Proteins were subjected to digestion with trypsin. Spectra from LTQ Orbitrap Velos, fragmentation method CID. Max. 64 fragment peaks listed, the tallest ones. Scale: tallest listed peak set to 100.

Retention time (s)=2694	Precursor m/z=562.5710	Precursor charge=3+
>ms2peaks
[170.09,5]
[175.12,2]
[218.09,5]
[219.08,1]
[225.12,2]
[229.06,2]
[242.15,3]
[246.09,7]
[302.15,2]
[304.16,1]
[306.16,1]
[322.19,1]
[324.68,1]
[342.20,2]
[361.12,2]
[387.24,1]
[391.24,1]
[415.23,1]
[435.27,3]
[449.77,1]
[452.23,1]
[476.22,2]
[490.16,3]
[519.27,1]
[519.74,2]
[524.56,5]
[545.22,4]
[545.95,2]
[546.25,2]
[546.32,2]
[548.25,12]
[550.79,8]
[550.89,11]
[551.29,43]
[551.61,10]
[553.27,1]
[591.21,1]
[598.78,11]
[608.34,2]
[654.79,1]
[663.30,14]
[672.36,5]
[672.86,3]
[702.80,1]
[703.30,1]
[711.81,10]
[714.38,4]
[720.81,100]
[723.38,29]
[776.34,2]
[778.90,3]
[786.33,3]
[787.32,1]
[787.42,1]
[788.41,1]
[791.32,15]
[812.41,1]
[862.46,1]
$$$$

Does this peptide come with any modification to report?
No, there is none to report.

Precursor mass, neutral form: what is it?
1684.691 Da, calculated as (m/z − 1.00728) × 3.

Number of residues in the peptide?
A total of 15 residues.

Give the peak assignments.
  175.12 y1 +R
  324.68 y5^2+
  476.22 y8^2+ +GMD
  519.74 y9^2+ +S
  548.25 y10^2+ +G
  598.78 y11^2+ +T
  663.30 y12^2+ +E
  720.81 y13^2+ +D
  786.33 y14^2+ +M
  524.56 y14^3+
  246.09 b2 +NM
  361.12 b3 +D
  490.16 b4 +E
  591.21 b5 +T
  711.81 y13-H2O^2+
  229.06 b2-NH3
  218.09 a2
  219.08 MS internal

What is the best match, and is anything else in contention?
NMDETGSGMDMSVRR
Assignment confidence: 99%
Other contenders: nothing close